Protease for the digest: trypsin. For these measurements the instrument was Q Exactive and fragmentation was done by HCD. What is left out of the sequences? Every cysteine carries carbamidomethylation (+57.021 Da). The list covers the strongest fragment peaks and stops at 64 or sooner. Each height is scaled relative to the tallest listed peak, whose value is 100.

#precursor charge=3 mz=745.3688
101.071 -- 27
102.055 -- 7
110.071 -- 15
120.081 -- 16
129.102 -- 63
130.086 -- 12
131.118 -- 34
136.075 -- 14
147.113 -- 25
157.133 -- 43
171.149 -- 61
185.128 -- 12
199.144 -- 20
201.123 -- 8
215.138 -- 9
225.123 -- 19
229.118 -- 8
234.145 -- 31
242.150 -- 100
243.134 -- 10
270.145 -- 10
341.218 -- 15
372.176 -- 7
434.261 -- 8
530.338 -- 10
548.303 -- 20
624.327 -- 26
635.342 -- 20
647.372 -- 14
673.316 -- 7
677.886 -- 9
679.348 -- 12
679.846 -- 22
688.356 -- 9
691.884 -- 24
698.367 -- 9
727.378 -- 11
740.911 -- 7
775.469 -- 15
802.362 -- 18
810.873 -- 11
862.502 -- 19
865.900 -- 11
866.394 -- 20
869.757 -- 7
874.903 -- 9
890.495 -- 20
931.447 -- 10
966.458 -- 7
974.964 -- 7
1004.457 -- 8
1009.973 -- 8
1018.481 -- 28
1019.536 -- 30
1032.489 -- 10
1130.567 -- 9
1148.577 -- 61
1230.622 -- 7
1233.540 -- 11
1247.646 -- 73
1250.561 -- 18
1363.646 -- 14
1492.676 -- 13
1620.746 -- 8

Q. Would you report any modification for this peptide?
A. Yes, list dioxidation on W10.

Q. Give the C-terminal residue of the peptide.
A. Lysine, written K.

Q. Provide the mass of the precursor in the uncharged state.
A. 2233.085 Da, the result of (m/z minus 1.00728) times 3.

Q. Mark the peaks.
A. 147.113: y(1), 530.338: y(4), 1032.489: y(8), 1250.561: y(9), 1363.646: y(10), 1492.676: y(11), 1620.746: y(12), 810.873: y(12)++, 874.903: y(13)++, 931.447: y(14)++, 974.964: y(15)++, 1018.481: y(16)++, 199.144: b(2), 129.102: y(1)-H2O, 130.086: y(1)-NH3, 1233.540: y(9)-NH3, 673.316: y(10)-H2O++, 802.362: y(12)-NH3++, 865.900: y(13)-H2O++, 866.394: y(13)-NH3++, 966.458: y(15)-NH3++, 1009.973: y(16)-NH3++, 171.149: a(2), 101.071: imm Q, 102.055: imm E

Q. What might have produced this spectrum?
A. VVSSLQQEIW[Dioxidation]EEEDLNRK
Match probability: 0.90

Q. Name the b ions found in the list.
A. b2.

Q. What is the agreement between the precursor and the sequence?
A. Compared with the calculated m/z (745.3694), the error amounts to -0.8 ppm.

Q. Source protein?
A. Nestin (NES, P48681), residues 515 to 532.